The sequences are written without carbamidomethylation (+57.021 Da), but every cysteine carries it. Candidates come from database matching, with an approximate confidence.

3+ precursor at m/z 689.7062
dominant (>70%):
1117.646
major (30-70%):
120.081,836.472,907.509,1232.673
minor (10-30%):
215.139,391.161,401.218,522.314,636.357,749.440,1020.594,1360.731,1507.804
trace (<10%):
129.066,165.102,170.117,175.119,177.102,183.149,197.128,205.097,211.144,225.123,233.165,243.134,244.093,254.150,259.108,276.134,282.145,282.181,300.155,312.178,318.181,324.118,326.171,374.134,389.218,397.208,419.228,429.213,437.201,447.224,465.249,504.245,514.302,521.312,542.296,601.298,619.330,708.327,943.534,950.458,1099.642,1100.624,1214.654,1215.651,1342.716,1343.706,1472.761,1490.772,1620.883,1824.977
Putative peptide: EIGFIFQDPLASLNPLHR, probability 99%
Mods: none
Chemical formula: C96H147N25O26
Error: +0.9 ppm
Intensity explained: 90%
Bonds covered: 15 of 17
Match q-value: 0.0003
Residues whose order the peaks leave open: E1-I2, P15-L16
Annotated peaks: 1117.646 y10 | 1232.673 y11 | 907.509 y8 | 120.081 imm(F) | 836.472 y7 | 215.139 a2 | 522.314 y4 | 1507.804 y13 | 636.357 y5 | 1360.731 y12 | 749.440 y6 | 1020.594 y9 | 391.161 int FQD | 318.181 int IGF | 1343.706 y12-NH3 | 177.102 int GF-CO | 225.123 b2-H2O | 429.213 b4-H2O | 175.119 y1 | 276.134 int FQ | 1342.716 y12-H2O | 1620.883 y14 | 243.134 b2 | 244.093 int QD | 300.155 b3 | 312.178 y2 | 205.097 int GF | 419.228 a4 | 447.224 b4 | 1100.624 y10-NH3 | 282.145 b3-H2O | 1824.977 y16 | 183.149 int PL-CO | 504.245 int IFQD | 1099.642 y10-H2O | 211.144 int PL | 950.458 b8 | 282.181 int PLA | 542.296 b5-H2O | 326.171 int DPL | 1215.651 y11-NH3 | 1214.654 y11-H2O | 397.208 int DPLA | 465.249 int GFIF | 619.330 y5-NH3 | 1490.772 y13-NH3 | 389.218 int IFQ

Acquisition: Digested with trypsin. Data were collected on Orbitrap Exploris 480.